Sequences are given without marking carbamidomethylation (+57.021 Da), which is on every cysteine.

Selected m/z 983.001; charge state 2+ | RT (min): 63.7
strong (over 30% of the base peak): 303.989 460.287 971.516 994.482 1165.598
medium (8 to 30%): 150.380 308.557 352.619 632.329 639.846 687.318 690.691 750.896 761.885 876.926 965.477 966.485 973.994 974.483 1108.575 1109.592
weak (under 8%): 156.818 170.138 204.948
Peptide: VLTEEDIGHPEIGDAITR
Estimated confidence: strong, 90%
Also possible: none found
PTMs: none; Calculated mass: 1963.9851 Da; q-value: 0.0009; Measured neutral mass: 1963.987 Da; Order taken from the database: V1-L2, T3-E4, E5-D6, P10-I12, G13-D14, A15-R18
Matched peaks:
y4 460.287
y6 632.329
y12++ 639.846
b6 687.318
y14++ 761.885
y16++ 876.926
a9 966.485
y9 971.516
parent-H2O++ 973.994
parent-NH3++ 974.483
b9 994.482
y10 1108.575
y11 1165.598

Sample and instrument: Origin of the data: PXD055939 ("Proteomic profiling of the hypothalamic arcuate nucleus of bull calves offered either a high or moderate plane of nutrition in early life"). Sample: Bos taurus. Recorded for this sample: material: hypothalamic arcuate nucleus. The proteins were cleaved with trypsin. Precursors were fragmented using HCD; instrument: Q Exactive HF.